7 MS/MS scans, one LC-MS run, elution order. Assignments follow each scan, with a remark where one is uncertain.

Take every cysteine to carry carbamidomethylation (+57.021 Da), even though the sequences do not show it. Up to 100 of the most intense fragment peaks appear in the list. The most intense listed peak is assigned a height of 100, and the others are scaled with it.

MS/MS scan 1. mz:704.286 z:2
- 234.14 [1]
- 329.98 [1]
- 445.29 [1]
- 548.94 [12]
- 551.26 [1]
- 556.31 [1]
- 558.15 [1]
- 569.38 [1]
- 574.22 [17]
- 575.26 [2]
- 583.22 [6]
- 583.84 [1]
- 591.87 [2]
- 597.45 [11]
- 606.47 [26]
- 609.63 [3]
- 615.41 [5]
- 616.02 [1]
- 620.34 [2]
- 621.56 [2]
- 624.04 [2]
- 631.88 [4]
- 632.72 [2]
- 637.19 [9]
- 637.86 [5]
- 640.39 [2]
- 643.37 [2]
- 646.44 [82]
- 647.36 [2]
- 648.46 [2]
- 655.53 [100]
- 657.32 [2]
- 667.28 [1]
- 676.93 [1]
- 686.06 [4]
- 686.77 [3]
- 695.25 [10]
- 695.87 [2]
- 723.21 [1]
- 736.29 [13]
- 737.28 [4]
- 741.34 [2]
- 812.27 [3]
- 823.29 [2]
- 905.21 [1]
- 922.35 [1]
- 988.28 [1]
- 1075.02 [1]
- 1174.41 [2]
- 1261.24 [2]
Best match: GSS(+79.97)RQAS(+79.97)PGSVSK
Posterior probability: 85%
Close rivals: GS(+79.97)SRQAS(+79.97)PGSVSK, 10%
Modified residues: phosphorylation on S3 and phosphorylation on S7
Explained intensity: 47%
Neutral mass: 1406.557 Da
Peak assignments under the best match:
574.22,y6
741.34,y7
812.27,y8
548.94,y10++
643.37,y7-H3PO4
583.22,y11-H3PO4++
736.29,b7-H3PO4
655.53,precursor-H3PO4++
695.25,precursor-H2O++
575.26,y6 iso1
737.28,b7-H3PO4 iso1

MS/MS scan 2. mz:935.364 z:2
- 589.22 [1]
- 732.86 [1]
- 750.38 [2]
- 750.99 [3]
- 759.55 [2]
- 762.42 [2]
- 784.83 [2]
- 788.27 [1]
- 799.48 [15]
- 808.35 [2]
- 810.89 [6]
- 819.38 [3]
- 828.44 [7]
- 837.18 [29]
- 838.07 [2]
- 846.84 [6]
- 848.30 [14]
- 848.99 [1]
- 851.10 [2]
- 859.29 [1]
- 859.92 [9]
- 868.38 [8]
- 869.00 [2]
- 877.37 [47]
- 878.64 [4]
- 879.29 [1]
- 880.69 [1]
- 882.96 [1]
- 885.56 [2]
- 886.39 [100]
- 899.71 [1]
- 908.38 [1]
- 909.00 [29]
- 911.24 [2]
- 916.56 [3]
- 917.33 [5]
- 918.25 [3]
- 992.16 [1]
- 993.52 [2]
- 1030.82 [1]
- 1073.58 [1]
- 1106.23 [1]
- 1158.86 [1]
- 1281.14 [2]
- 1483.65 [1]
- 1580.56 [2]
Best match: SSPS(+79.97)TGS(+79.97)LDSGNESKEK
Posterior probability: 25%
Close rivals: SSPS(+79.97)T(+79.97)GSLDSGNESKEK, 15%; SS(+79.97)PS(+79.97)TGSLDSGNESKEK, 10%; SS(+79.97)PSTGS(+79.97)LDSGNESKEK, 10%
Neutral mass: 1868.713 Da
Peak assignments under the best match:
878.64,y8
848.30,y15++
877.37,b8
750.99,y14-H3PO4++
799.48,y15-H3PO4++
886.39,precursor-H3PO4++

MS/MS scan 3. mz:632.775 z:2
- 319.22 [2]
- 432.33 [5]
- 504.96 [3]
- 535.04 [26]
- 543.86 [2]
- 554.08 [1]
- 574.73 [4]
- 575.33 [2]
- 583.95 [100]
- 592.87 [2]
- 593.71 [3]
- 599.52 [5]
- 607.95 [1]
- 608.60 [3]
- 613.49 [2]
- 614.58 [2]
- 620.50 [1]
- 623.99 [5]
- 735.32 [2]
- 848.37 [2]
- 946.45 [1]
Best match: SAGS(+79.97)RLT(+79.97)LSGR
Posterior probability: 60%
Close rivals: S(+79.97)AGSRLT(+79.97)LSGR, 20%; S(+79.97)AGS(+79.97)RLTLSGR, 5%
Neutral mass: 1263.535 Da
Peak assignments under the best match:
319.22,y3
432.33,y4
613.49,y5
946.45,b8
504.96,y9-H3PO4++
735.32,b7-H3PO4
848.37,b8-H3PO4
583.95,precursor-H3PO4++
623.99,precursor-H2O++

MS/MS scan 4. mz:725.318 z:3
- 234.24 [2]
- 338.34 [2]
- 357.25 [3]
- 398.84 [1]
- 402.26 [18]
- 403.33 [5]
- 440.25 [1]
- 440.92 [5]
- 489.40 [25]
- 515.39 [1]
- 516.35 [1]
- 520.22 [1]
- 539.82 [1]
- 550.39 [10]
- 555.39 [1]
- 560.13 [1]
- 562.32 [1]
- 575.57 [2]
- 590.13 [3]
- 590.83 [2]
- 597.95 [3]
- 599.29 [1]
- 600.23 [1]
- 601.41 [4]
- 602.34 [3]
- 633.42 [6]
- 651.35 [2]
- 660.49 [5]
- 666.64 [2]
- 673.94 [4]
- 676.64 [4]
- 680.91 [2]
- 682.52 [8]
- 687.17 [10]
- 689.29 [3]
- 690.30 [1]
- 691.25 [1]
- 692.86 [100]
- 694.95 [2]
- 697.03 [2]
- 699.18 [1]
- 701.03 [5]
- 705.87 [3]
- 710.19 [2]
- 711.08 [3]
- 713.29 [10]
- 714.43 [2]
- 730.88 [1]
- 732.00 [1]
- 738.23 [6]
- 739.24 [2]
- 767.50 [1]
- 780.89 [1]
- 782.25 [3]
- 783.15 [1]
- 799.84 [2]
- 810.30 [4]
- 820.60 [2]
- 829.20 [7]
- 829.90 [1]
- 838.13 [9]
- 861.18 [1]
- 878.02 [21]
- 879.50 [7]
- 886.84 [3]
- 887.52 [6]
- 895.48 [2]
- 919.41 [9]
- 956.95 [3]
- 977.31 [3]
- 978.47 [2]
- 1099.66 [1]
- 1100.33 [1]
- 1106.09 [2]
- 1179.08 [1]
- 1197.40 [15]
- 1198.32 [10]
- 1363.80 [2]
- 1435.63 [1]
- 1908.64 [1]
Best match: LSHPPS(+79.97)PPSGCPS(+79.97)PTIPASK
Posterior probability: 90%
Close rivals: LS(+79.97)HPPSPPSGCPS(+79.97)PTIPASK, 10%
Modified residues: phosphorylation on S6 and phosphorylation on S13
Explained intensity: 66%
Neutral mass: 2172.932 Da
Peak assignments under the best match:
402.26,y4
713.29,y7
357.25,y7++
977.31,y9
489.40,y9++
597.95,y11++
738.23,y14++
1197.40,b11
782.25,y8-H3PO4
879.50,y9-H3PO4
689.29,y14-H3PO4++
601.41,b6-H3PO4
550.39,b11-H3PO4++
590.13,b11-H2O++
682.52,b13-H3PO4++
838.13,b16-H3PO4++
878.02,b16-H2O++
692.86,precursor-H3PO4+++
403.33,y4 iso1
714.43,y7 iso1
783.15,y8-H3PO4 iso1
978.47,y9 iso1
1198.32,b11 iso1

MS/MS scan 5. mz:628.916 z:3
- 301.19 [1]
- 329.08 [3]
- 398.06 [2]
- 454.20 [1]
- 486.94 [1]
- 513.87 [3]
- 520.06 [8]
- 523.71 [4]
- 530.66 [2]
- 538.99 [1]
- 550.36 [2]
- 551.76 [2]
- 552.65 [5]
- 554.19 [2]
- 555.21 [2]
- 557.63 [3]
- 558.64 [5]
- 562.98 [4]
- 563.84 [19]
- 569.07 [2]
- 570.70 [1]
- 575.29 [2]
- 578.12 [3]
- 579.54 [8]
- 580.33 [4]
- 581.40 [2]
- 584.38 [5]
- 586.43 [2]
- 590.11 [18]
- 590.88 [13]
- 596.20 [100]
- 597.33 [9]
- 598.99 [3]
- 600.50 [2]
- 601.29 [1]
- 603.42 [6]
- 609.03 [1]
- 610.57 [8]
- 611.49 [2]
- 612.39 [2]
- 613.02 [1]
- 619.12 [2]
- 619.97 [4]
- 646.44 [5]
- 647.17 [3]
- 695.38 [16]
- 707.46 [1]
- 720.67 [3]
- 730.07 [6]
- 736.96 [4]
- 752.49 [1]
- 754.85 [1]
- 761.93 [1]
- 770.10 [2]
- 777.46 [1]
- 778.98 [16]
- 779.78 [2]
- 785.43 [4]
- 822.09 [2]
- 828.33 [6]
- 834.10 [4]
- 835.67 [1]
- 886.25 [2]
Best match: GGDVS(+79.97)PSPYSSSS(+79.97)WRR
Posterior probability: 45%
Close rivals: GGDVS(+79.97)PSPYSSS(+79.97)SWRR, 25%; GGDVS(+79.97)PSPYSS(+79.97)SSWRR, 15%; GGDVS(+79.97)PS(+79.97)PYSSSSWRR, 5%
Neutral mass: 1883.726 Da
Peak assignments under the best match:
603.42,y9++
695.38,y11++
778.98,y12++
828.33,y13++
329.08,b4
646.44,y11-H3PO4++
596.20,precursor-H3PO4+++

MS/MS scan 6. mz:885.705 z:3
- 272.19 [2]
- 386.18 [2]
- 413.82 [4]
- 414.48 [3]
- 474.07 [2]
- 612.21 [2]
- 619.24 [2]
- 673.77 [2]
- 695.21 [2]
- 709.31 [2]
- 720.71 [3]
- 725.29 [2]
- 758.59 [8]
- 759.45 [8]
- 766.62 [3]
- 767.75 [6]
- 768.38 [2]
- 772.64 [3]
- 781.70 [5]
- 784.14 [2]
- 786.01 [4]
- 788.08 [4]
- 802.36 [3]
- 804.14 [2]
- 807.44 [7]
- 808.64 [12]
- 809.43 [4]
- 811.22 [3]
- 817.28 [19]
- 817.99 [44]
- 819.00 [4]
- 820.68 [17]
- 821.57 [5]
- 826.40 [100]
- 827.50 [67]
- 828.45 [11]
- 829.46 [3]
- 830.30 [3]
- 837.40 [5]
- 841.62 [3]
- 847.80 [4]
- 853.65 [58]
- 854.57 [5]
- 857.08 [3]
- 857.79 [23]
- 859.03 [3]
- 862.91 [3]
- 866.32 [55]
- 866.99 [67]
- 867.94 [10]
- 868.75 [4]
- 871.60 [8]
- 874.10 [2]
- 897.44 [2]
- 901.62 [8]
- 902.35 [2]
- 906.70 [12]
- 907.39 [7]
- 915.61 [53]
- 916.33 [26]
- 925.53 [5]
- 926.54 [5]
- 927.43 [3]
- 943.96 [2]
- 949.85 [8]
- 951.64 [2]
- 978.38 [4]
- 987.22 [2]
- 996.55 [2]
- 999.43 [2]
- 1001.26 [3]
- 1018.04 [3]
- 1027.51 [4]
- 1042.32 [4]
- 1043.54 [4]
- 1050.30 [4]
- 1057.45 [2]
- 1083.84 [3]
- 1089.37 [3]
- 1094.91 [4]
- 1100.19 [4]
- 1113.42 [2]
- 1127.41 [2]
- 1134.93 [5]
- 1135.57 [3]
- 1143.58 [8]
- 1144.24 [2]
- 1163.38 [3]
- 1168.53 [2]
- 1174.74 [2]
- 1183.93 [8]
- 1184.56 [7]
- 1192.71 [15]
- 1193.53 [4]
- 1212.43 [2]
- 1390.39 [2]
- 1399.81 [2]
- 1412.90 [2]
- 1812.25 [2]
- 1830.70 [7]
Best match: DSEAAERGPEGS(+79.97)S(+79.97)PEAVPGDATIPR
Posterior probability: 98%
Close rivals: none
Modified residues: phosphorylation on S12 and phosphorylation on S13
Explained intensity: 38%
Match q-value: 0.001
Neutral mass: 2654.093 Da
Peak assignments:
272.19,y2
826.40,y8
413.82,y8++
925.53,y9
996.55,y10
807.44,y15++
474.07,b5
830.30,b15++
915.61,b17++
1192.71,b23++
758.59,y15-H3PO4++
1168.53,b12-H3PO4
817.28,b16-H3PO4++
857.79,b16-NH3++
1143.58,b23-H3PO4++
906.70,b17-H2O++ or b17-NH3++
1183.93,b23-NH3++ or b23-H2O++
827.50,y8 iso1

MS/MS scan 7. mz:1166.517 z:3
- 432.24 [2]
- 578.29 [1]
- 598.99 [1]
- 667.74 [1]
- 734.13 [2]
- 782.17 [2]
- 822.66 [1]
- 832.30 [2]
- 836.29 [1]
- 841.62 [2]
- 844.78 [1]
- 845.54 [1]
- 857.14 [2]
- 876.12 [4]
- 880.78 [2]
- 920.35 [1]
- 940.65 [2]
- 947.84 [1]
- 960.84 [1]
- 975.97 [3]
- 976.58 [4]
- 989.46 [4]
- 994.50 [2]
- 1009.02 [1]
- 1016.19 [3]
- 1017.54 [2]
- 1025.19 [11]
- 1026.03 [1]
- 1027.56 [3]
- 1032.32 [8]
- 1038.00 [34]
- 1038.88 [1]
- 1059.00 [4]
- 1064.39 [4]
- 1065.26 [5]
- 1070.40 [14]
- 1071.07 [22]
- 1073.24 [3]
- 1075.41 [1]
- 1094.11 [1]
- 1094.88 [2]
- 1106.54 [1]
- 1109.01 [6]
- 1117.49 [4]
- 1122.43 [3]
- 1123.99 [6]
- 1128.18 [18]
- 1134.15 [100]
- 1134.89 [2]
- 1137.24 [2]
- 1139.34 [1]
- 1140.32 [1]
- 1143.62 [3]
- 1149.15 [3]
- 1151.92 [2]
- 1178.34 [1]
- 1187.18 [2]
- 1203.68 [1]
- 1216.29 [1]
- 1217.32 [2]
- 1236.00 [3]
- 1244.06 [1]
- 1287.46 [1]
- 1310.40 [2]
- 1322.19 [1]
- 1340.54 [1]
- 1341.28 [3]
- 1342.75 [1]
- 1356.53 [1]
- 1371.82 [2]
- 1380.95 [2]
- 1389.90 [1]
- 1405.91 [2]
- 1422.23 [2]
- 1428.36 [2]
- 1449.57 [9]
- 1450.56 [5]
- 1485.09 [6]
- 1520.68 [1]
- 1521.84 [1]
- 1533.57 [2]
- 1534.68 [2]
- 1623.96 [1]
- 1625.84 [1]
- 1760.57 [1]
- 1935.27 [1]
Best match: (+42.01)-MDPQAATGRGPGERS(+79.97)SQEAPSAEAGFATADLSGR
Posterior probability: 45%
Close rivals: (+42.01)-MDPQAATGRGPGERSS(+79.97)QEAPSAEAGFATADLSGR, 45%
Neutral mass: 3496.529 Da
Peak assignments under the best match:
994.50,y10
1449.57,y15
1236.00,y24++
1070.40,y32+++
1027.56,b10
1025.19,b19++
1073.24,b20++
1533.57,b30++
1032.32,y31-H2O+++
876.12,b17-H3PO4++
940.65,b18-H3PO4++
975.97,b19-H3PO4++
1143.62,b22-H2O++
1341.28,b27-H3PO4++
1485.09,b30-H3PO4++
1038.00,y31+++ or y32-H3PO4+++
1134.15,precursor-H3PO4+++
1450.56,y15 iso1

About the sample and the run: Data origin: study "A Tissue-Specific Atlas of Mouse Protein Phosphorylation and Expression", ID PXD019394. Sample from Mus musculus. Tissue protein extracts separated by SDS-PAGE (65 µg), gel slices digested in-gel with trypsin; phosphopeptides enriched by SCX fractionation and IMAC; LC-MS/MS on LTQ-Velos-Orbitrap. Recorded for this sample: run type: fraction series; material: testis; extract: phosphopeptides, SCX-IMAC enrichment; fraction: 5. The proteins had been digested by trypsin. The data were collected using CID fragmentation. Low-resolution MS/MS; allow 0.5 m/z on fragment masses.